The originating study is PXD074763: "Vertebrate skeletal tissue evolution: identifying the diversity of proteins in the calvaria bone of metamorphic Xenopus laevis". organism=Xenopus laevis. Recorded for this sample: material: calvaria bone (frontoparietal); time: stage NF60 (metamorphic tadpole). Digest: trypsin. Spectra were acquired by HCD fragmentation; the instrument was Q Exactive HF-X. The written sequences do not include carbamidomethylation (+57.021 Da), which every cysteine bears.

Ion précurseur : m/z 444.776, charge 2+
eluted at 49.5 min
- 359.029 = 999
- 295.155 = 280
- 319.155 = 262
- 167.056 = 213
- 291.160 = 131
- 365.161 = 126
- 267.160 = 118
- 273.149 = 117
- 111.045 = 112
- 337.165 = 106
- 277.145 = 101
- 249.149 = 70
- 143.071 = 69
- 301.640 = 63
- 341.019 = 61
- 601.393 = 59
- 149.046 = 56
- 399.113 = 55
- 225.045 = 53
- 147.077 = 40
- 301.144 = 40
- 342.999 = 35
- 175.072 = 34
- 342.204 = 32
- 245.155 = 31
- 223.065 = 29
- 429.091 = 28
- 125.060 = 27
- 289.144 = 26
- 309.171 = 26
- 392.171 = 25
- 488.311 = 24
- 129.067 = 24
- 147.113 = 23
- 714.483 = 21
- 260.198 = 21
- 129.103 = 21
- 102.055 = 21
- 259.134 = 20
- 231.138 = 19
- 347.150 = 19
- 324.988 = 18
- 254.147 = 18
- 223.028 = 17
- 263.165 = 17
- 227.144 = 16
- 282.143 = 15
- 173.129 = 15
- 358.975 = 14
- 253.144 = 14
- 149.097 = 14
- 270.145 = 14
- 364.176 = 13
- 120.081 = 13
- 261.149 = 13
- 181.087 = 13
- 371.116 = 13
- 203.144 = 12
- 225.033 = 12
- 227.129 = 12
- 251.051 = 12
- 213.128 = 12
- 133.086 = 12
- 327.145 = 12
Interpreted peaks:
- y(5), 601.39
- a(2), 147.08
- b(2), 175.07
- y(4), 488.31
- y(1), 147.11
- y(6), 714.48
- y(2), 260.20
- y(1)-18, 129.10
- b(3)-18, 270.15
Call: SSLLDILK
ID confidence: fairly high
Chemical formula: C40H73N9O13; Cleavages seen: 5 of 7; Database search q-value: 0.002; Neutral mass: 887.537 Da; Order not fixed by the main ion series: D5-I6